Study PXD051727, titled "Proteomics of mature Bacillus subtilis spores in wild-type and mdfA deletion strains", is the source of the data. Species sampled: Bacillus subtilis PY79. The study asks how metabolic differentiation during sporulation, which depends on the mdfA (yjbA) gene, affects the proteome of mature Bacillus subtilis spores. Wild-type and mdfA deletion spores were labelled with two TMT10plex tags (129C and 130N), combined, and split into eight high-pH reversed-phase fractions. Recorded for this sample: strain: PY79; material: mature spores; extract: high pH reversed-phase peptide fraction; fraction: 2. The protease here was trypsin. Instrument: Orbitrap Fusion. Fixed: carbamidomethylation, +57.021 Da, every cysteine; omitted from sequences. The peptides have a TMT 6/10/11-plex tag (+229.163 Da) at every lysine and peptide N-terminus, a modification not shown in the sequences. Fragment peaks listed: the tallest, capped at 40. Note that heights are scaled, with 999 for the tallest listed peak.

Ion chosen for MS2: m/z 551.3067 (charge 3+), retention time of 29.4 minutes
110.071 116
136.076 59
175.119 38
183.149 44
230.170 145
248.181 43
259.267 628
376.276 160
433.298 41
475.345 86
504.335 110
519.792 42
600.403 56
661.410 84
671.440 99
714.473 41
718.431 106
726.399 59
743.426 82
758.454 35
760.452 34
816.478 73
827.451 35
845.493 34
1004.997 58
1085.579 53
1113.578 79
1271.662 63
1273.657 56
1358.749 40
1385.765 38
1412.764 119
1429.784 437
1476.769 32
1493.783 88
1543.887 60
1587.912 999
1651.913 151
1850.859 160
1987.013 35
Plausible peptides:
1. IERDTM[+15.9949]GEVK (prob. 0.90)
Mods: oxidation on M6 | Intensity explained: 21% | Backbone bonds with an ion: 4 of 9 | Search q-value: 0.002 | Protein match: Fumarate hydratase class II (fumC, P07343) | Protein positions: 5-14 | Stretches of unproven order: I1-D4, T5-M6, G7-E8
Peaks accounted for:
376.276: y1
475.345: y2
661.410: y4
743.426: b4
845.493: y6-CH4SO
726.399: b4-NH3
827.451: b5-NH3
1113.578: b8-CH4SO
600.403: a3
1651.913: p
230.170: whole tag